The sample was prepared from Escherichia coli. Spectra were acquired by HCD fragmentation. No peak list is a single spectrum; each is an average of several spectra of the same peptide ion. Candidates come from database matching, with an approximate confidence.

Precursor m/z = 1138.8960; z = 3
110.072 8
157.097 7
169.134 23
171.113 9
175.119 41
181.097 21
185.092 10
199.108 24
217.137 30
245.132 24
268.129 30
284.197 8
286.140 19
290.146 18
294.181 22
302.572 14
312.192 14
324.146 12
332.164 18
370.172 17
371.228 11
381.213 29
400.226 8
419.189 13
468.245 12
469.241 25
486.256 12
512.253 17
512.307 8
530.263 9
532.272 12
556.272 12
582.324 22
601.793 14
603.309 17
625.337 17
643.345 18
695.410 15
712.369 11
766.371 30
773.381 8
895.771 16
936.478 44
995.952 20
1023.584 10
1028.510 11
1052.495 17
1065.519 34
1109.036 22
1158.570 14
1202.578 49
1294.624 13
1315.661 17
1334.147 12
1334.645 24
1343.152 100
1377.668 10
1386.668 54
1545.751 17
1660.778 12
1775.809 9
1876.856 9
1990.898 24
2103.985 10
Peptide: LMSPTISPGSQVLINTDDTEIHEGIYALEDR
Conf.: very strong
Competing matches: none in contention
Modifications: none; Monoisotopic mass: 3413.6661 Da; Bonds covered: 24 of 30
What each peak is: 1343.15 (y24^2+) | 1386.67 (y25^2+) | 1202.58 (y10) | 936.48 (y8) | 175.12 (y1) | 1065.52 (y9) | 268.13 (int SPT-H2O) | 217.14 (a2) | 766.37 (y6) | 469.24 (int PGSQV) | 199.11 (int PT) | 1334.65 (y24-NH3^2+) | 1990.90 (y17) | 245.13 (b2) | 582.32 (int PGSQVL) | 294.18 (int PTI-H2O) | 1109.04 (y19^2+) | 181.10 (int PT-H2O) | 995.95 (y17^2+) | 286.14 (int SPT) | 643.35 (b6) | 332.16 (b3) | 290.15 (y2) | 370.17 (int PGSQ) | 512.25 (b5-H2O) | 603.31 (y5) | 625.34 (b6-H2O) | 1315.66 (y11) | 1052.50 (y18^2+) | 1545.75 (y13) | 312.19 (int PTI) | 601.79 (y10^2+) | 1158.57 (y20^2+) | 419.19 (y3) | 1294.62 (y23^2+) | 1660.78 (y14) | 532.27 (y4) | 1334.15 (y24-H2O^2+) | 1028.51 (y28^3+) | 712.37 (b7-H2O) | 185.09 (int SP) | 2103.99 (y18) | 1377.67 (y25-H2O^2+) | 530.26 (b5) | 171.11 (int GI) | 1876.86 (y16) | 1775.81 (y15) | 110.07 (H immonium) | 773.38 (y13^2+) | 157.10 (int SP-CO)